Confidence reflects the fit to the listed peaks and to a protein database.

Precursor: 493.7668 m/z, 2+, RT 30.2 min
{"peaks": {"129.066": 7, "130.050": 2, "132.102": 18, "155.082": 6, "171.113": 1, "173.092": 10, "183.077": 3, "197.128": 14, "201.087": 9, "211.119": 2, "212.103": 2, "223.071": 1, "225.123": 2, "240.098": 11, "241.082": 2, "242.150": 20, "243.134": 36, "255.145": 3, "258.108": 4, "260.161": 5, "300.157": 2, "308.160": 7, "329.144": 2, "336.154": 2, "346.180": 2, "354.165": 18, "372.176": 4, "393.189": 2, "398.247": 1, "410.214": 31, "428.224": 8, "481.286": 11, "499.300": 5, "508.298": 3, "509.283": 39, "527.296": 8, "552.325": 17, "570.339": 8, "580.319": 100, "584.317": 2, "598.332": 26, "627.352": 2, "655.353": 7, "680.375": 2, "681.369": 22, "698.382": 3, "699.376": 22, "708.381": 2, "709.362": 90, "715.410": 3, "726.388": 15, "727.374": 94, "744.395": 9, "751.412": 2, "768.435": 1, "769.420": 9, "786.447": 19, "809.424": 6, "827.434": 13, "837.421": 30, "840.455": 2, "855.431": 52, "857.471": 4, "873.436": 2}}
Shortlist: {"EAAGLREQL": "good, 85%", "EAAGRLEQL": "speculative, 15%"}
Modified residues: none; Chemical formula: C41H71N13O15; Precursor mass error: -0.2 ppm; Matched intensity: 71%; Bonds covered: 6 of 8; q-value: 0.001; Observed mass: 985.519 Da
Fragment annotation, assuming the first: 132.102 = y1 | 260.161 = y2 | 715.410 = y6 | 786.447 = y7 | 201.087 = b2 | 329.144 = b4 | 598.332 = b6 | 727.374 = b7 | 855.431 = b8 | 428.224 = b8 2+ | 242.150 = y2-H2O | 243.134 = y2-NH3 | 372.176 = y3-NH3 | 527.296 = y4-H2O | 698.382 = y6-NH3 | 768.435 = y7-H2O | 769.420 = y7-NH3 | 840.455 = y8-NH3 | 183.077 = b2-H2O | 580.319 = b6-H2O | 709.362 = b7-H2O | 837.421 = b8-H2O | 173.092 = a2 | 570.339 = a6 | 699.376 = a7 | 827.434 = a8 | 129.066 = AG internal | 171.113 = GL internal | 240.098 = EQ-H2O internal | 258.108 = EQ internal

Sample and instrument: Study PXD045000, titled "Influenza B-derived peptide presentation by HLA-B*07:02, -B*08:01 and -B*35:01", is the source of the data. The sample material stems from Homo sapiens. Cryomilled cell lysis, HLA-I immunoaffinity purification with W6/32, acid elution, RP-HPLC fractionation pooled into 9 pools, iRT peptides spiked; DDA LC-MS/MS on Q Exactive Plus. The sample: strain: C1R.B*35:01; material: B-lymphoblastoid cells; genotype: transfected with HLA-B*35:01; treatment: uninfected; extract: HLA class I peptides immunopurified with W6/32 antibody; fraction: pool 1. Was there a digestion step? No, the peptides were measured without protease treatment.